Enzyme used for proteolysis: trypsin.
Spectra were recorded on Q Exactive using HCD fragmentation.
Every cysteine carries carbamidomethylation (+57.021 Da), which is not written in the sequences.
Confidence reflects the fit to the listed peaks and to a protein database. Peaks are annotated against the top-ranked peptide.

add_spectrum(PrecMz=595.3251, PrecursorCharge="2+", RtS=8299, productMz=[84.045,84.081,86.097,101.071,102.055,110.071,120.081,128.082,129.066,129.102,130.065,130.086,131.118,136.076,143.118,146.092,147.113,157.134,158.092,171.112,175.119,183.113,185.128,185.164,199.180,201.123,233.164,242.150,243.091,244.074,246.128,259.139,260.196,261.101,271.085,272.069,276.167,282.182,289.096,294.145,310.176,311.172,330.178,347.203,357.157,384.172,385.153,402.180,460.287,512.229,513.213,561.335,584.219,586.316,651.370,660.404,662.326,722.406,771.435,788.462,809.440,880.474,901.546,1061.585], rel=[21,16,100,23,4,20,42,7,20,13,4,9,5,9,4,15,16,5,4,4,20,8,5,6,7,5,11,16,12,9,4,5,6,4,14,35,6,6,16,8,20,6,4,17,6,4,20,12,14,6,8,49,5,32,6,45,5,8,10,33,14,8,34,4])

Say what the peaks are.
86.10: L/I immonium, 586.32: precursor-H2O^2, 101.07: Q immonium, 84.05: a1, 310.18: b3, 147.11: y1, 84.08: K-NH3 immonium, 809.44: y7, 129.10: y1-H2O, 136.08: Y immonium, 130.09: y1-NH3, 722.41: y6, 880.47: y8, 183.11: a2, 260.20: y2, 282.18: a3, 651.37: y5, 1061.59: y10-NH3, 102.06: E immonium

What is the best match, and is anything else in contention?
1. (-17.03)-QVVASAYEVIK (prob. 99%)

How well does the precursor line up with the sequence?
Theoretical m/z = 595.3268, thus error = -2.8 ppm.